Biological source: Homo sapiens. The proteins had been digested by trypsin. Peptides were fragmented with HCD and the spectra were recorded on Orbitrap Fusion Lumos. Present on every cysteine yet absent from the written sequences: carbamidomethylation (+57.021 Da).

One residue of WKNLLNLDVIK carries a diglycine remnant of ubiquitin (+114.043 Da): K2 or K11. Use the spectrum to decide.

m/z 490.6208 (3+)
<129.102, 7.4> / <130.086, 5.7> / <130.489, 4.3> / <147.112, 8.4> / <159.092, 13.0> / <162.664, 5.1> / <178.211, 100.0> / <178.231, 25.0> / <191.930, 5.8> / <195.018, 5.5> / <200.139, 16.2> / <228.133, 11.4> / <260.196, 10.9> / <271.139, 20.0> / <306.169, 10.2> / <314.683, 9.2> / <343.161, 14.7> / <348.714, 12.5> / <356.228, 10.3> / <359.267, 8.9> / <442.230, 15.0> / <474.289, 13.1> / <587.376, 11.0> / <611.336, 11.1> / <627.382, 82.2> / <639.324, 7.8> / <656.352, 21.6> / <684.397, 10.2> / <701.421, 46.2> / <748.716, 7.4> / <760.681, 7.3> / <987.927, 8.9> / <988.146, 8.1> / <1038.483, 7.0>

Modified at K2: WK[GG]NLLNLDVIK. Ion(s) y4 at 474.289, y5 at 587.376 and b4 at 656.352: match for K2, no match for K11.

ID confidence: 0.99
Ion assignments: 701.42 [y6] | 656.35 [b4] | 442.23 [internal NLDV] | 343.16 [internal NLD] | 474.29 [y4] | 159.09 [imm W] | 587.38 [y5] | 260.20 [y2] | 684.40 [y6-17] | 359.27 [y3] | 147.11 [y1] | 639.32 [b4-17] | 129.10 [y1-18] | 130.09 [y1-17]